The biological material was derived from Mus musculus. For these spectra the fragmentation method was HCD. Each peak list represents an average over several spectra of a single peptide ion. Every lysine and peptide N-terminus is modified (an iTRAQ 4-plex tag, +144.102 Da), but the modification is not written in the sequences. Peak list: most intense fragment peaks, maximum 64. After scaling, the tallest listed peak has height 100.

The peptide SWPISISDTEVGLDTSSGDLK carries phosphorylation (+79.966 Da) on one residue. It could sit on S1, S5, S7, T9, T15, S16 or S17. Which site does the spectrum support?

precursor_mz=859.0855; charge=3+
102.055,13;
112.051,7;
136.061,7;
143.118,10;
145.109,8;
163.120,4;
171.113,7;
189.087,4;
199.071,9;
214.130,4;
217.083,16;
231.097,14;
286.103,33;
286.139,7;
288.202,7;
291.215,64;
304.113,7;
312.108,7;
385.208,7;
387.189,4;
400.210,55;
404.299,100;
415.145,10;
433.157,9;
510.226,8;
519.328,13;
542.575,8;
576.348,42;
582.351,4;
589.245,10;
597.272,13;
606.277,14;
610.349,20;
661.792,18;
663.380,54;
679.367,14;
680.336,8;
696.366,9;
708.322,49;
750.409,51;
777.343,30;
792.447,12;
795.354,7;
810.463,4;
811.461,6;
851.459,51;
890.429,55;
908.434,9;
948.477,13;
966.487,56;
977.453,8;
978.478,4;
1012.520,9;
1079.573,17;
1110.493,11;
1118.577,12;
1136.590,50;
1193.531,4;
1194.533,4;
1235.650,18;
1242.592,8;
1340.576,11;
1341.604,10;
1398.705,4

Putting the modification on S1 matches b_1 at 312.108 and b_4 at 708.322; putting it on S5 does not. With the modification on S1 there is a fit to b_4 at 708.322, b_5 at 795.354 and b_6 at 908.434; with it on S7 there is not. Localization to S1 is in line with b_4 at 708.322, b_6 at 908.434 and b_8 at 1110.493; localization to T9 is not. The site is S1, that is, S(ph)WPISISDTEVGLDTSSGDLK.

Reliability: 0.99
Peak labels:
102.055 immonium E
143.118 internal GL-28
145.109 whole tag
171.113 internal GL
189.087 internal TS
199.071 internal DT-18
217.083 internal DT
231.097 internal TE
286.103 internal SDT-18
286.139 internal EVG
291.215 y_1
304.113 internal SDT
312.108 b_1
385.208 internal VGLD
387.189 internal TEVG
400.210 b_2-98
404.299 y_2
433.157 internal SDTE
519.328 y_3
576.348 y_4
610.349 b_4-98
663.380 y_5
680.336 a_4
708.322 b_4
750.409 y_6
777.343 b_5-18
795.354 b_5
810.463 b_6-98
851.459 y_7
890.429 b_6-18
908.434 b_6
948.477 y_8-18
966.487 y_8
977.453 b_7-18
1012.520 b_8-98
1079.573 y_9
1110.493 b_8
1118.577 y_10-18
1136.590 y_10
1193.531 b_9-18
1194.533 b_9-18 isotope
1235.650 y_11
1340.576 b_10
1398.705 b_12-98